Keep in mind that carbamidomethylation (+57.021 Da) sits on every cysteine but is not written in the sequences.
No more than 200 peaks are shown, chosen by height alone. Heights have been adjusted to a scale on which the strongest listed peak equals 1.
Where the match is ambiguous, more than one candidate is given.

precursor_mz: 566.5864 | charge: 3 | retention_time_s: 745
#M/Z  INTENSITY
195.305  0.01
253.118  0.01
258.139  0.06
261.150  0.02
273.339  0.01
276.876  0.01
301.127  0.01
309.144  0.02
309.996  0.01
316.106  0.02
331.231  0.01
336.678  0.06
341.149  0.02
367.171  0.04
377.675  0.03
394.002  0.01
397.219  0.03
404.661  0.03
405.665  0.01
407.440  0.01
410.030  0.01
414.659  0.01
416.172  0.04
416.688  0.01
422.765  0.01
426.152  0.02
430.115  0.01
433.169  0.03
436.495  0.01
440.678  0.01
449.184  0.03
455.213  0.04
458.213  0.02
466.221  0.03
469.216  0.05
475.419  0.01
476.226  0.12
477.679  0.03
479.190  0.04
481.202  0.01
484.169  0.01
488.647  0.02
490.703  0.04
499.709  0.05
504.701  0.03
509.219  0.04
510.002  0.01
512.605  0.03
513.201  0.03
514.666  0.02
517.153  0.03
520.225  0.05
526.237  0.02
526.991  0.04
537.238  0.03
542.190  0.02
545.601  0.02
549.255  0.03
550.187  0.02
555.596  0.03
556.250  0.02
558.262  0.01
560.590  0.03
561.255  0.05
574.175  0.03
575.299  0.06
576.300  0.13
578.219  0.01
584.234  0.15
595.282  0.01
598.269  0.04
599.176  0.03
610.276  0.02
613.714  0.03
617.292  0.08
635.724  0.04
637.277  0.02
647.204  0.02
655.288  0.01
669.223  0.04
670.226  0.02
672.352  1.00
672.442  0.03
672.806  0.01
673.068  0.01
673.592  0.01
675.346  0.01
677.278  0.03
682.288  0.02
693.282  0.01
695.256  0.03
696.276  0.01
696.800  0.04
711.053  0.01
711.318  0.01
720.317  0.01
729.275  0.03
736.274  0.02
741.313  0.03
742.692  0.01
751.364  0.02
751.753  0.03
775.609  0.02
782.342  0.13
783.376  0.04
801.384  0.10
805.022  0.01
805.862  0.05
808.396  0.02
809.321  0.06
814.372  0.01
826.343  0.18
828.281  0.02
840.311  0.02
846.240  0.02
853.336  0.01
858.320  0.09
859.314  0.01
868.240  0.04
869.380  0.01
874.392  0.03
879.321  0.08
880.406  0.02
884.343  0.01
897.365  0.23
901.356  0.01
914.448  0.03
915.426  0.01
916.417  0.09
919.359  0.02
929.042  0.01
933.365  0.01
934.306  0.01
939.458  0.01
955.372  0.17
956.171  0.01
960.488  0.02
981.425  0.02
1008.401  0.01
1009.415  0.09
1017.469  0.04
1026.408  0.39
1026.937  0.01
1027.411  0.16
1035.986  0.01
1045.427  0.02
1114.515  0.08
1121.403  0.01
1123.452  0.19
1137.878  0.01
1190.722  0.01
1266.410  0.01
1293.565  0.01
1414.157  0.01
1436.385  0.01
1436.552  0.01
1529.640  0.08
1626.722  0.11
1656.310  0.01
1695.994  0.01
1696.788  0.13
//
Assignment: APYHDPTDEPVAEEK
Probability: 0.99
Mods: none
Calculated monoisotopic mass: 1696.7580 Da
Matched intensity: 51%
Backbone bonds with an ion: 11 of 14
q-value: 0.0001
Source protein: Mitogen-activated protein kinase (PDIGIT_LOCUS7112, A0A9W4UCX6)
Position in protein: 396-410
Species: Periconia digitata
Specificity: one end was not made by the enzyme
Fragment matches:
y4+: 476.23
y5+ +V: 575.30
y6+ +P: 672.35
y6++: 336.68
y7+ +E: 801.38
y8+ +D: 916.42
y9+ +T: 1017.47
y10+ +P: 1114.52
y13+ +YHD: 1529.64
y14+ +P: 1626.72
b4+: 469.22
b5+ +D: 584.23
b6++ +P: 341.15
b7+ +T: 782.34
b8+ +D: 897.37
b8++: 449.18
b9+ +E: 1026.41
b10+ +P: 1123.45
b12+ +VA: 1293.57
y2-H2O+: 258.14
y4-H2O+: 458.21
y5-NH3+: 558.26
y7-H2O+: 783.38
y10-NH3++: 549.26
b9-H2O+: 1008.40
b9-H2O++: 504.70
a5+: 556.25
precursor-H2O+++: 560.59
YH internal: 301.13
PYHD internal: 513.20
b9+ isotope: 1027.41

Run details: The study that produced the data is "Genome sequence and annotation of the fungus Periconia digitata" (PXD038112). In terms of species, the sample is from Periconia digitata. Sample conditions: strain: Y3 (CNCM I-4278); material: mycelium. The protein sample was treated with trypsin for digestion. Acquisition was done on timsTOF Pro.